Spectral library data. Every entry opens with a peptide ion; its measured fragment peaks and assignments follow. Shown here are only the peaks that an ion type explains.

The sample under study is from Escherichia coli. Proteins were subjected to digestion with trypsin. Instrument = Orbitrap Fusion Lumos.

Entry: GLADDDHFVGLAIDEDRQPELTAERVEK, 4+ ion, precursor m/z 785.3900
143.1179 [91.9] a(2); 171.1128 [46.0] b(2); 242.1499 [10.1] b(3); 416.7292 [12.1] y(7)^2; 473.2719 [6.8] y(8)^2; 483.1473 [8.2] internal DDDH; 531.3246 [5.9] y(4); 570.7687 [6.5] b(11)^2;
643.3283 [10.8] y(16)^3; 660.3678 [7.3] y(5); 724.2906 [10.2] b(7); 728.4001 [26.3] y(12)^2; 731.4047 [22.1] y(6); 742.8634 [7.0] y(26)^4; 743.1115 [6.6] y(26)^4 M+1; 832.4529 [37.3] y(7);
841.4283 [10.1] y(14)-H2O^2; 841.9265 [12.8] y(14)-NH3^2; 843.3657 [8.8] a(8); 850.4351 [35.7] y(14)^2; 871.3557 [17.9] b(8); 907.9478 [100.0] y(15)^2; 945.5360 [19.4] y(8); 955.4774 [8.0] y(16)-H2O^2;
955.9833 [11.1] y(16)-NH3^2; 964.4902 [60.7] y(16)^2; 966.4704 [11.8] y(25)^3; 970.4222 [17.6] b(9); 990.1473 [59.9] y(26)^3; 991.0049 [7.3] y(17)-H2O^2; 1000.0084 [53.8] y(17)^2; 1027.4464 [35.5] b(10);
1085.0607 [51.5] y(19)^2; 1097.5042 [17.3] b(20)^2; 1134.5956 [39.3] y(20)^2; 1140.5310 [18.7] b(11); 1171.6305 [6.6] y(10); 1208.1278 [18.2] y(21)^2; 1208.6304 [31.2] y(21)^2 M+1; 1211.5673 [27.7] b(12)
Probability correct: 0.99